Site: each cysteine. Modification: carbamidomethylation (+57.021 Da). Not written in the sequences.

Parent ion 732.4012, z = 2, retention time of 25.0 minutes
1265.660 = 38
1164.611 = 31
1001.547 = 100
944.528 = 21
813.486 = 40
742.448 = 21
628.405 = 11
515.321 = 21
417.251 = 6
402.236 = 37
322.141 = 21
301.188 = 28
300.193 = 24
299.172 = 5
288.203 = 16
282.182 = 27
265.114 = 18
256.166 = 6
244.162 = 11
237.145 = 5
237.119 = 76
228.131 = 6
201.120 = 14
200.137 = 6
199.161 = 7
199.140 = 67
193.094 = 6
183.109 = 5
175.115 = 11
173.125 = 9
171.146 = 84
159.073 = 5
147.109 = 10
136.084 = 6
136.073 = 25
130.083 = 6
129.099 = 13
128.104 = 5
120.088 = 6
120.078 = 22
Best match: VVTYGMANLLTGPK (99%)
Chemical formula: C66H110N16O19S
Precursor error: +1.7 ppm
Share of listed intensity explained: 48%
Protein's organism: Homo sapiens
Precursor neutral mass: 1462.788 Da
Residues the ladder does not order: G12-K14
Assignments:
1265.660 = 38 "y12+"
1164.611 = 31 "y11+"
1001.547 = 100 "y10+"
944.528 = 21 "y9+"
813.486 = 40 "y8+"
742.448 = 21 "y7+"
628.405 = 11 "y6+"
515.321 = 21 "y5+"
417.251 = 6 "unassigned"
402.236 = 37 "y4+"
322.141 = 21 "int(TYG)"
301.188 = 28 "y3+"
300.193 = 24 "b3+"
299.172 = 5 "int(ANL)"
288.203 = 16 "unassigned"
282.182 = 27 "b3-H2O+"
265.114 = 18 "unassigned"
256.166 = 6 "unassigned"
244.162 = 11 "unassigned"
237.145 = 5 "unassigned"
237.119 = 76 "unassigned"
228.131 = 6 "unassigned"
201.120 = 14 "unassigned"
200.137 = 6 "unassigned"
199.161 = 7 "unassigned"
199.140 = 67 "unassigned"
193.094 = 6 "unassigned"
183.109 = 5 "unassigned"
175.115 = 11 "unassigned"
173.125 = 9 "unassigned"
171.146 = 84 "unassigned"
159.073 = 5 "unassigned"
147.109 = 10 "unassigned"
136.084 = 6 "unassigned"
136.073 = 25 "unassigned"
130.083 = 6 "unassigned"
129.099 = 13 "unassigned"
128.104 = 5 "unassigned"
120.088 = 6 "unassigned"
120.078 = 22 "unassigned"

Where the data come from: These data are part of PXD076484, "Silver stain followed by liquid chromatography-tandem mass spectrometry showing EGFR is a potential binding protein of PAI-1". The sample under study is from Homo sapiens. Experimental condition: strain: Panc-1; material: pancreatic ductal adenocarcinoma cells; treatment: pull-down with bait Flag-PAI-1; extract: anti-Flag immunoprecipitate. Proteolysis: trypsin. Fragment spectra were generated by HCD and measured on Q Exactive Plus.